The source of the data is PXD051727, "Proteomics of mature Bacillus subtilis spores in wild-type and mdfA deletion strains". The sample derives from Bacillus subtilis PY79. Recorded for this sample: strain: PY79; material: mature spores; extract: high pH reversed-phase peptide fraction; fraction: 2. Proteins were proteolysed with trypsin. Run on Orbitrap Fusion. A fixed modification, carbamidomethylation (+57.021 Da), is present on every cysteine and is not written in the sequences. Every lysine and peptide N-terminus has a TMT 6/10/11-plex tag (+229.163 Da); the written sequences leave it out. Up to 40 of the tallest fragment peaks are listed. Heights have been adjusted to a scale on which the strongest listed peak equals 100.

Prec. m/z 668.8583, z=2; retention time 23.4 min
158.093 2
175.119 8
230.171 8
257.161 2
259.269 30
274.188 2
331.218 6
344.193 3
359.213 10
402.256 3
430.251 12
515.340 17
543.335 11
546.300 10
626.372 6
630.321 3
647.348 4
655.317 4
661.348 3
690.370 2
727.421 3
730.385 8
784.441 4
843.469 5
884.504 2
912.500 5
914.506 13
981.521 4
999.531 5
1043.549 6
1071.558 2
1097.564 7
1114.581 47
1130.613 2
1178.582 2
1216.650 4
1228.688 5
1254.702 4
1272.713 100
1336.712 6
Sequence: EAIM[Oxidation]TGQSVR
How sure: 0.99
Calculated mass: 1335.7019 Da
Mass error: +0.1 ppm
Bond coverage: 7 of 9
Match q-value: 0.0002
Protein match: Aspartate ammonia-lyase (ansB, P26899)
Position in protein: 430-439
Species: Bacillus subtilis
Stretches of unproven order: G6-S8
What each peak is:
158.093 2 y1-NH3
175.119 8 y1
230.171 8 cleaved tag
257.161 2 y2-NH3
259.269 30 ?
274.188 2 y2
331.218 6 a1
344.193 3 y3-NH3
359.213 10 b1
402.256 3 a2
430.251 12 b2
515.340 17 a3
543.335 11 b3
546.300 10 y5
626.372 6 b4-CH4SO
630.321 3 y6-NH3
647.348 4 y6
655.317 4 ?
661.348 3 ?
690.370 2 b4
727.421 3 b5-CH4SO
730.385 8 y7-CH4SO
784.441 4 b6-CH4SO
843.469 5 y8-CH4SO
884.504 2 ?
912.500 5 b7-CH4SO
914.506 13 y9-CH4SO
981.521 4 ?
999.531 5 b8-CH4SO
1043.549 6 ?
1071.558 2 ?
1097.564 7 ?
1114.581 47 ?
1130.613 2 ?
1178.582 2 ?
1216.650 4 ?
1228.688 5 ?
1254.702 4 ?
1272.713 100 ?
1336.712 6 precursor